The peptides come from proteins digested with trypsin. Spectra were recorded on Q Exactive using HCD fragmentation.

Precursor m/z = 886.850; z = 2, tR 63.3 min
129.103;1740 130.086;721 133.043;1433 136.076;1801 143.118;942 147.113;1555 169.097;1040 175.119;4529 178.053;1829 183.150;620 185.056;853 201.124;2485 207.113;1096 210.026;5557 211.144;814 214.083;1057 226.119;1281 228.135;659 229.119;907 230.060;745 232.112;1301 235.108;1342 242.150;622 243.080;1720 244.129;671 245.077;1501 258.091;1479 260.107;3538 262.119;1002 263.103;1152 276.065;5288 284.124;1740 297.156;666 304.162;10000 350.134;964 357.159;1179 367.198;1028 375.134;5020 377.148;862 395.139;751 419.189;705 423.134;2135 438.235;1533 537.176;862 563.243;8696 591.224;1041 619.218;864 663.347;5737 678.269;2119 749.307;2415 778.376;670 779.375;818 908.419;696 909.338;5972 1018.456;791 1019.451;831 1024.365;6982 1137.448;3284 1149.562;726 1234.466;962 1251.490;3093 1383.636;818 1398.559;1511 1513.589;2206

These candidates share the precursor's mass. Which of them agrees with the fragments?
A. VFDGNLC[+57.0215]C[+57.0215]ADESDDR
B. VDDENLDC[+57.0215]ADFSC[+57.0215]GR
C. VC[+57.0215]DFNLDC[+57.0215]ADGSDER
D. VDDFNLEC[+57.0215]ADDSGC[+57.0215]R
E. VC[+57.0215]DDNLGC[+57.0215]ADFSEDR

Candidate C, VC[+57.0215]DFNLDC[+57.0215]ADGSDER. Matched fragment ions of the b and y series: 2 for A, 1 for B, 14 for C, 1 for D and 6 for E.

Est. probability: 0.99
Explained peaks: y1 (175.119) | y2 (304.162) | y3 (419.189) | y5 (563.243) | y6 (678.269) | y7 (749.307) | y8 (909.338) | y9 (1024.365) | y10 (1137.448) | y11 (1251.490) | y12 (1398.559) | y13 (1513.589) | b2 (260.107) | b3 (375.134) | y11-NH3 (1234.466) | b5-NH3 (619.218) | a2 (232.112) | internal LD-CO (201.124) | internal NL (228.135) | internal LD (229.119) | internal DF-CO (235.108) | internal DE (245.077) | internal FN (262.119) | internal DF (263.103) | internal C[+57.0215]D (276.065) | internal DFN (377.148) | internal C[+57.0215]DF (423.134) | internal C[+57.0215]DFN (537.176) | Imm-C(cam) (133.043)